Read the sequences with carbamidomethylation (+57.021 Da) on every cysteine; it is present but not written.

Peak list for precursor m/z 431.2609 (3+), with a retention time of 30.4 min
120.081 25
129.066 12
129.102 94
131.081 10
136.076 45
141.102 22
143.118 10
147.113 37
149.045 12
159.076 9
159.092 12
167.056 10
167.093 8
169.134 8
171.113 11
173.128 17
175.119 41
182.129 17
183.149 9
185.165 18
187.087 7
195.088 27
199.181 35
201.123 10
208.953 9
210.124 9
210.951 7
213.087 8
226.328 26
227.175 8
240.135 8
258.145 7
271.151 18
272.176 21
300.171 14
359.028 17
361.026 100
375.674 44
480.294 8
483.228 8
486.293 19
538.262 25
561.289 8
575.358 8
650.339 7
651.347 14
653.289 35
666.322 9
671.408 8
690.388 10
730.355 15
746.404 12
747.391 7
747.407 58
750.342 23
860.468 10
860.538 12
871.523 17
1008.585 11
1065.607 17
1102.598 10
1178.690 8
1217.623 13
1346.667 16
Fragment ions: [(129.102, "y1-H2O"), (147.113, "y1"), (199.181, "a2"), (227.175, "b2"), (258.145, "y2-H2O"), (486.293, "y4"), (671.408, "y6"), (871.523, "y8"), (1008.585, "y9"), (1065.607, "y10"), (1178.690, "y11")]
Putative peptide: LIGHSLGKPLEK (high)
PTMs: none | Calculated mass: 1290.7660 Da | Error: -3.9 ppm | Intensity explained: 22% | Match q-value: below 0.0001 | Protein: Rab3 GTPase-activating protein catalytic subunit (Rab3gap1, F1LP59) | Organism: Rattus norvegicus | Precursor neutral mass: 1290.761 Da

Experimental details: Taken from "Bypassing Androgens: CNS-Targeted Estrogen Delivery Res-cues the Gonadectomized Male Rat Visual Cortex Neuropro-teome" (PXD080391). The biological source of the sample is Rattus norvegicus. Recorded for this sample: strain: Brown Norway; material: visual cortex. The digestion used trypsin. Analysis was carried out on Orbitrap Exploris 480.